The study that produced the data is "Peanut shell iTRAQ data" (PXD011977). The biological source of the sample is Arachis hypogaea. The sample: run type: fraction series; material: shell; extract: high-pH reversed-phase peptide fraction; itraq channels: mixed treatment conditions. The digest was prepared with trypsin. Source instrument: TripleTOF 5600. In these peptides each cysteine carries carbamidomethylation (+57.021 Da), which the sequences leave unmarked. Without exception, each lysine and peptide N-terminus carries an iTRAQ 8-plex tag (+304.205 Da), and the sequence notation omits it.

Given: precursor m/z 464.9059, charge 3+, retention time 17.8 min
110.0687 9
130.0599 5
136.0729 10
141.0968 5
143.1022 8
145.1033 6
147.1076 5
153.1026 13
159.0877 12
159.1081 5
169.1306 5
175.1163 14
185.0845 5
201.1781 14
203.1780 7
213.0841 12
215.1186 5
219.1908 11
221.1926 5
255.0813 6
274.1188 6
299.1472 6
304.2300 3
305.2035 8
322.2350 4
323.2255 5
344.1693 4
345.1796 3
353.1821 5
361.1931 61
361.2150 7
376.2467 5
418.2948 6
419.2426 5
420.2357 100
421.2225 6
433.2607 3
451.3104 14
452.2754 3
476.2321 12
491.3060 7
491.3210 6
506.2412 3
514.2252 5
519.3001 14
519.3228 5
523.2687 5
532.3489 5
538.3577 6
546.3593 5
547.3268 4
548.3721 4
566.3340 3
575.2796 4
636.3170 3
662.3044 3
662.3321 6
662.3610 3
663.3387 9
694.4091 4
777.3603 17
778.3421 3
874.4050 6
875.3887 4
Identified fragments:
m/z 175.1163: y1
m/z 213.0841: int. PD
m/z 344.1693: y2-NH3
m/z 361.1931: y2
m/z 420.2357: b1
m/z 476.2321: y3
m/z 491.3060: a2
m/z 519.3001: b2
m/z 662.3321: y5
m/z 777.3603: y6
m/z 874.4050: y7
Candidate: DVPDSVDWR (high, 99%)
Molecular formula: C54[13C]7H93N16[15N]O20
Precursor mass error: -2.1 ppm
Neutral mass: 1391.696 Da
Stretches of unproven order: S5-V6